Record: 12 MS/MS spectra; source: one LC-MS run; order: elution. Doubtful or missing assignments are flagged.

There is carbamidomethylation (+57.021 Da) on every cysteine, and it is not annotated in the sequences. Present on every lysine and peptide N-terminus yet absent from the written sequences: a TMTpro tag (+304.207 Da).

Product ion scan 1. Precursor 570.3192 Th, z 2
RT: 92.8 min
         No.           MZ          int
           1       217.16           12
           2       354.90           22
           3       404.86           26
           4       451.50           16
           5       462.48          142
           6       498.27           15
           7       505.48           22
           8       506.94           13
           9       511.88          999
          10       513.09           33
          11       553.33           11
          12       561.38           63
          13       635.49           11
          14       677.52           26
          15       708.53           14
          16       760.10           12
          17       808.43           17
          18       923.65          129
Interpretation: TVTAMDVV (fairly confident, 90%)
Intensity explained: 15% | Neutral mass: 1138.624 Da
Fragment matches: b2 = 505.48, b4 = 677.52, b6 = 923.65, parent-H2O 2+ = 561.38

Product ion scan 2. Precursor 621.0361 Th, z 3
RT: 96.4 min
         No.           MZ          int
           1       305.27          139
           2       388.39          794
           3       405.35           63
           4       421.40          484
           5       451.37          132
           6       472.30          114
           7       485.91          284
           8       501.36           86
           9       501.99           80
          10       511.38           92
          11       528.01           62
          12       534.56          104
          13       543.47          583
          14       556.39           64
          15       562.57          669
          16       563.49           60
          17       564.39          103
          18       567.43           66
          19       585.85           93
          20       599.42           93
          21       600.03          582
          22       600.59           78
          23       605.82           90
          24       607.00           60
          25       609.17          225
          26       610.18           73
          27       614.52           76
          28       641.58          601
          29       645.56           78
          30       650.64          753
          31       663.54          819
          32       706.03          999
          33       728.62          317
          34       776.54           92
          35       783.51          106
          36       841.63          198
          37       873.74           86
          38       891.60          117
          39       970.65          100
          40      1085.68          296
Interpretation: PVINIEDLTE(-h2o)K (leaning, 65%); else PVINIEDLT(-h2o)EK (doubtful, 25%)
These differ only in where the modification sits.
Neutral mass: 1860.086 Da
Fragment matches (top candidate): y1 = 451.37, y2 = 562.57, y3 = 663.54, y4 = 776.54, y5 = 891.60, y7 2+ = 567.43, b2 = 501.36, b3 = 614.52, b4 = 728.62, b5 = 841.63, b5 2+ = 421.40, b6 = 970.65, b6 2+ = 485.91, b7 = 1085.68, b7 2+ = 543.47, b8 2+ = 600.03, b9 2+ = 650.64, b10 2+ = 706.03, y3-H2O = 645.56, y6-H2O 2+ = 501.99, b7-H2O 2+ = 534.56, b9-H2O 2+ = 641.58, y2 13C = 563.49

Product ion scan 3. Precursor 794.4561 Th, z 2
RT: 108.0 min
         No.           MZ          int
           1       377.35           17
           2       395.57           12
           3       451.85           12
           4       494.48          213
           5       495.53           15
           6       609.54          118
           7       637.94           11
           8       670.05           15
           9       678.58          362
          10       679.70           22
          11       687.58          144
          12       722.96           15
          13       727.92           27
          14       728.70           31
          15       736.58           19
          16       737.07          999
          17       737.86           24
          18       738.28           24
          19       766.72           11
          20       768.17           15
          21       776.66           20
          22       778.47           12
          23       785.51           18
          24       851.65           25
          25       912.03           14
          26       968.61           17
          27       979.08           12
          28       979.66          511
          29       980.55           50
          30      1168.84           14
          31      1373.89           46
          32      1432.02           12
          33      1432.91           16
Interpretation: VGINYQPPTVVP (tentative, 45%)
Neutral mass: 1586.898 Da
Fragment matches: y6 = 609.54, b5 = 851.65, b6 = 979.66, b10 = 1373.89, y5-H2O = 494.48, y5-H2O 13C = 495.53, b6 13C = 980.55

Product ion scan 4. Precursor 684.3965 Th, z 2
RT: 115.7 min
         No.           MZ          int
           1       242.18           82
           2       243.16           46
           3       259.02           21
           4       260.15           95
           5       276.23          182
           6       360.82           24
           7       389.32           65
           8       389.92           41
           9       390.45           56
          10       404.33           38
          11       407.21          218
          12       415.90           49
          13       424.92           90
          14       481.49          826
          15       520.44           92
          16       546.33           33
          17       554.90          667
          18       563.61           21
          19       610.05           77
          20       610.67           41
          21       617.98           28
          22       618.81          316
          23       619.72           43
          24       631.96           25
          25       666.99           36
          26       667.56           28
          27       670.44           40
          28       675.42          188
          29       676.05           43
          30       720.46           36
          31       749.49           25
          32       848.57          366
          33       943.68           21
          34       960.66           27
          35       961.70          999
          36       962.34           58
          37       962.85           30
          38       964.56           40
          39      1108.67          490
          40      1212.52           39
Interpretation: VTNTQIFQL (confident, 99%)
Intensity explained: 49% | Neutral mass: 1366.778 Da
Fragment matches: y2 = 260.15, y3 = 407.21, y4 = 520.44, y6 = 749.49, y8 = 964.56, b1 = 404.33, b4 = 720.46, b5 = 848.57, b6 = 961.70, b7 = 1108.67, y2-H2O = 242.18, y3-H2O = 389.32, b6-H2O = 943.68, parent-H2O 2+ = 675.42

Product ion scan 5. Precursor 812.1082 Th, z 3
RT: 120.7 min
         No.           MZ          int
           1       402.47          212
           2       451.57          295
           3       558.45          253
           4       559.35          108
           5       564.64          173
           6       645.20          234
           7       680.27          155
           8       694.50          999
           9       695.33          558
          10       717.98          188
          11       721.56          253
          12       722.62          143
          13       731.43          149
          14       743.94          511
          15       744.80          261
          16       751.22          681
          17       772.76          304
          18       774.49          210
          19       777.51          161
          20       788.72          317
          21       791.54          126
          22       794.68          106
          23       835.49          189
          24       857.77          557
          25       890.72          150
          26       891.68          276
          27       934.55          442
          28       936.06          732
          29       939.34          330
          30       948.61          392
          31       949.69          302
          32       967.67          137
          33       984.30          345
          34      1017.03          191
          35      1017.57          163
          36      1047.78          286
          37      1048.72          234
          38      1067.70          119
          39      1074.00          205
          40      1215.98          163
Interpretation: VEIQCPEQVVGGIYGVLNR (fairly confident, 90%)
Intensity explained: 61% | Neutral mass: 2433.303 Da
Fragment matches: y3 = 402.47, y5 = 558.45, y6 = 721.56, y8 = 891.68, y9 = 948.61, y10 = 1047.78, y14 2+ = 751.22, b4 = 774.49, b5 = 934.55, b9 2+ = 694.50, b10 2+ = 743.94, b11 2+ = 772.76, b13 2+ = 857.77, b14 2+ = 939.34, b15 2+ = 967.67, b16 2+ = 1017.03, b17 2+ = 1074.00, y5 13C = 559.35, y6 13C = 722.62, y9 13C = 949.69, y10 13C = 1048.72

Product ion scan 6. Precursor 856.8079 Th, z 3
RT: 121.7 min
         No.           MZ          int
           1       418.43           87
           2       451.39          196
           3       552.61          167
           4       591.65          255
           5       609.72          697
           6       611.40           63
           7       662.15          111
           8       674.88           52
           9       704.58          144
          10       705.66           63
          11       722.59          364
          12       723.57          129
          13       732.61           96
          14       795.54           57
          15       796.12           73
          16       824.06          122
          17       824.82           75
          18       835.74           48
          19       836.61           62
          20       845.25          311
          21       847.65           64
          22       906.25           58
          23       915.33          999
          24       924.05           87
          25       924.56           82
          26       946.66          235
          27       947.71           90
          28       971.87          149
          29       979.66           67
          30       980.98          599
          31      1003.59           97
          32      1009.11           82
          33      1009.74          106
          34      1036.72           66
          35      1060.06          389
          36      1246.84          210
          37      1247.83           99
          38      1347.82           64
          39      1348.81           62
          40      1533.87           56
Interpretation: IGWADVGGWTGQGGSILGTK (confident, 99%)
Intensity explained: 77% | Neutral mass: 2567.402 Da
Fragment matches: y1 = 451.39, y2 = 552.61, y3 = 609.72, y4 = 722.59, y5 = 835.74, y7 = 979.66, y8 = 1036.72, y10 2+ = 611.40, y11 2+ = 662.15, b1 = 418.43, b4 = 732.61, b5 = 847.65, b6 = 946.66, b7 = 1003.59, b9 = 1246.84, b10 = 1347.82, b13 2+ = 795.54, b14 2+ = 824.06, b16 2+ = 924.05, b17 2+ = 980.98, b18 2+ = 1009.11, b16-H2O 2+ = 915.33, b17-H2O 2+ = 971.87, y4-H2O or a4 = 704.58, y4 13C = 723.57, b6 13C = 947.71, b9 13C = 1247.83, b10 13C = 1348.81

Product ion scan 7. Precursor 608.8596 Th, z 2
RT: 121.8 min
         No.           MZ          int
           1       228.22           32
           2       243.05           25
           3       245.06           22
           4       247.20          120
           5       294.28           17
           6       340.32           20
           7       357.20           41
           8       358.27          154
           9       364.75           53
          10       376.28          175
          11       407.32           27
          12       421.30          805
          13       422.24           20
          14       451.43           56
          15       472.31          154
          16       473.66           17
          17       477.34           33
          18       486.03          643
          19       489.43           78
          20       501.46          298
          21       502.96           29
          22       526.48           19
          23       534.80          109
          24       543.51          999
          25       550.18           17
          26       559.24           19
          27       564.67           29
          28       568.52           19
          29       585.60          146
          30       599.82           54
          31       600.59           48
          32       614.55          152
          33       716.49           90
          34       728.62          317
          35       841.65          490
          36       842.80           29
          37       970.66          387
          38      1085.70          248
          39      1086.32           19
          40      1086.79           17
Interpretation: PVINIEDL (confident, 99%)
Intensity explained: 43% | Neutral mass: 1215.705 Da
Fragment matches: y2 = 247.20, y3 = 376.28, y4 = 489.43, y6 = 716.49, b2 = 501.46, b3 = 614.55, b4 = 728.62, b5 = 841.65, b6 = 970.66, b7 = 1085.70, y3-H2O = 358.27, parent-H2O 2+ = 599.82, b5 13C = 842.80

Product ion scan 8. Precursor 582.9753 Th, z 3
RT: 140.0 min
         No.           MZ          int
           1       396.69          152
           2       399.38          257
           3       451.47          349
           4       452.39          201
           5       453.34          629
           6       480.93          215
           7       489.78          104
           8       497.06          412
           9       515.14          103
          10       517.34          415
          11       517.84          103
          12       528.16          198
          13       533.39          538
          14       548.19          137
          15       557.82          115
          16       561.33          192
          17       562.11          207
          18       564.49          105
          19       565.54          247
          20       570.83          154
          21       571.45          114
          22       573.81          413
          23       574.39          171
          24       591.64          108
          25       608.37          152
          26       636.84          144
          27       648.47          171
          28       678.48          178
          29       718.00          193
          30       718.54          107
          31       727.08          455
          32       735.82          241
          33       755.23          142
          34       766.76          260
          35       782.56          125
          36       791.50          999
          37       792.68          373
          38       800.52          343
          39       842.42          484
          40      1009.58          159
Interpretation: LFIGGLSFETTEE (fairly confident, 90%)
Intensity explained: 42% | Neutral mass: 1745.904 Da
Fragment matches: y5 = 608.37, y7 = 842.42, b2 = 565.54, b3 = 678.48, b6 2+ = 453.34, b7 2+ = 497.06, b8 2+ = 570.83, b12 2+ = 800.52, b11-H2O 2+ = 727.08, b12-H2O 2+ = 791.50, b4 or b11 2+ = 735.82

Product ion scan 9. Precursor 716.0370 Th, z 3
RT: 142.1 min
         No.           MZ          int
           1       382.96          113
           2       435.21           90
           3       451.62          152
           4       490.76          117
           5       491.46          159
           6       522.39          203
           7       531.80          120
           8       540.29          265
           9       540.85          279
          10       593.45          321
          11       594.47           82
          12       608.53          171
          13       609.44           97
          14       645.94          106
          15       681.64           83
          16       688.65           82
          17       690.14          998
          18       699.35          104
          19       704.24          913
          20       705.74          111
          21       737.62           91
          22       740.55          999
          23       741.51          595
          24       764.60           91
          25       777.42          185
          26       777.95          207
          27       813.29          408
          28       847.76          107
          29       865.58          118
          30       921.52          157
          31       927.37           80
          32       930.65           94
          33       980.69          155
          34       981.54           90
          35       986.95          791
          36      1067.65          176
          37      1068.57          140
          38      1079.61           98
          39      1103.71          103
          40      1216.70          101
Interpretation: FGVEQDVD(-h2o)MVFASFIR (fairly confident, 85%)
Intensity explained: 60% | Neutral mass: 2145.089 Da
Fragment matches: y4 = 522.39, y5 = 593.45, y6 = 740.55, y9 = 1067.65, y12 2+ = 705.74, b3 = 608.53, b4 = 737.62, b5 = 865.58, b6 = 980.69, b7 = 1079.61, b10 2+ = 704.24, b11 2+ = 777.42, b12 2+ = 813.29, b15 2+ = 986.95, y5 13C = 594.47, y6 13C = 741.51, b6 13C = 981.54, y9 13C = 1068.57

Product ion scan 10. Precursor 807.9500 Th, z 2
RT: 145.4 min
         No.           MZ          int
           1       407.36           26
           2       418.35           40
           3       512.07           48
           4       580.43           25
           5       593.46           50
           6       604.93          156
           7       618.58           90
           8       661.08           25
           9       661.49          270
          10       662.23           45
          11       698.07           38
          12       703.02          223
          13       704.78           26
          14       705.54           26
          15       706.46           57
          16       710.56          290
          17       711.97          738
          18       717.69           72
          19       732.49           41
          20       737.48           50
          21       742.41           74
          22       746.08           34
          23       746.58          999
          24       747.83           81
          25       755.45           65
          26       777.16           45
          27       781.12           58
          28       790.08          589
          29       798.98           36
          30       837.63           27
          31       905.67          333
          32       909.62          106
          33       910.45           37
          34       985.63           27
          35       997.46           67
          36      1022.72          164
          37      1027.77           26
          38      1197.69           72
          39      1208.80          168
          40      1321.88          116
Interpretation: LTVSGFLGELTSS (fairly confident, 90%)
Intensity explained: 19% | Neutral mass: 1613.885 Da
Fragment matches: y4 = 407.36, y6 = 593.46, y7 = 706.46, y10 = 997.46, y12 = 1197.69, b1 = 418.35, b3 = 618.58, b4 = 705.54, b6 = 909.62, b7 = 1022.72, b9 = 1208.80, b10 = 1321.88, parent-H2O 2+ = 798.98

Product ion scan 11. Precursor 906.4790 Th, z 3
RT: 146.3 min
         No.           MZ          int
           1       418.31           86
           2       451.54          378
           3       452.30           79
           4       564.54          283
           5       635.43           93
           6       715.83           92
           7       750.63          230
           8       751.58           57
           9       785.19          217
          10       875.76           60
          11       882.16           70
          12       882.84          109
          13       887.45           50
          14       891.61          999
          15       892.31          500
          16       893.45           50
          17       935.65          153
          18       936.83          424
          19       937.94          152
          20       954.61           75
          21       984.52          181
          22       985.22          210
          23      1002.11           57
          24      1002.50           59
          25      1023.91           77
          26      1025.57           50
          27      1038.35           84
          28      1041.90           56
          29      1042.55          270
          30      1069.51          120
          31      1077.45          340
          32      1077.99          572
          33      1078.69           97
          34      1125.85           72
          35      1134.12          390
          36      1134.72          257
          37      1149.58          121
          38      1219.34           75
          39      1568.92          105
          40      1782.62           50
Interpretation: LLLAGYD(-h2o)DFNCNVWDALK (tentative, 40%); else LLLAGYDD(-h2o)FNCNVWDALK (tentative, 40%)
These differ only in where the modification sits.
Neutral mass: 2716.415 Da
Fragment matches (top candidate): y1 = 451.54, y2 = 564.54, y3 = 635.43, y4 = 750.63, y5 = 936.83, y7 = 1149.58, y12 2+ = 892.31, y14 2+ = 1002.11, b1 = 418.31, b4 = 715.83, b6 = 935.65, b11 = 1568.92, b11 2+ = 785.19, b13 2+ = 891.61, b14 2+ = 984.52, b16 2+ = 1077.99, b17 2+ = 1134.12, b13-H2O 2+ = 882.84, y4 13C = 751.58, y5 13C = 937.94

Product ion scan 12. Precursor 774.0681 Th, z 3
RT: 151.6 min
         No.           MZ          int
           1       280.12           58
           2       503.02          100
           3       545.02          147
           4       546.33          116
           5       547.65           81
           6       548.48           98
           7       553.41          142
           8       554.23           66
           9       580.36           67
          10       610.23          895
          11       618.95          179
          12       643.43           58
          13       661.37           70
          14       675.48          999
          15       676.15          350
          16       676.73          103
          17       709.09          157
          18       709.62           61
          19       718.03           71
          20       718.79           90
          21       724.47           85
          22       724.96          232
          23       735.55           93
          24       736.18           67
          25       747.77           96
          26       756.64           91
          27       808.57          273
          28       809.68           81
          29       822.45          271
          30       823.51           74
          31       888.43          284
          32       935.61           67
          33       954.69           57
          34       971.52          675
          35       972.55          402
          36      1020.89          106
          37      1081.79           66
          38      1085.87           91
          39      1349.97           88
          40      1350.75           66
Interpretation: VEGAFPVTMLPGDGVGPELM (tentative, 60%)
Neutral mass: 2319.182 Da
Fragment matches: y5 = 546.33, y10 = 971.52, b4 = 661.37, b5 = 808.57, b7 2+ = 503.02, b8 2+ = 553.41, b9 2+ = 618.95, b10 = 1349.97, b10 2+ = 675.48, b15 2+ = 888.43, b4-H2O = 643.43, b18-H2O 2+ = 1020.89, b5 13C = 809.68, y10 13C = 972.55

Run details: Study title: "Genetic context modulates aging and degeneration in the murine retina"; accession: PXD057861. The origin of the sample is Mus musculus. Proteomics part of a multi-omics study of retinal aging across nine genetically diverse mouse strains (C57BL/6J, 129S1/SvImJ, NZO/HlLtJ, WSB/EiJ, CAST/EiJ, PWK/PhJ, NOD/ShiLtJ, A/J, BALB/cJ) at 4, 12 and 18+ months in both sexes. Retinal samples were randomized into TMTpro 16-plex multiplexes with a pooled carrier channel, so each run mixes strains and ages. Half retinas extracted in methanol:acetonitrile:water, protein pellets resolubilized, reduced, alkylated, trypsin digested, C18 cleaned, TMTpro 16-plex labelled with pooled carrier; nanoLC 180 min on Orbitrap Eclipse with FAIMS, SPS MS3 real-time search, positive mode. Recorded for this sample: material: retina; mixed conditions: nine mouse strains at 4, 12 and 18 months, both sexes, plus pooled carrier channel. Cleavage enzyme: trypsin. Mass spectrometer Orbitrap Eclipse, fragmentation CID. MS2 resolution: low (0.5 m/z tolerance).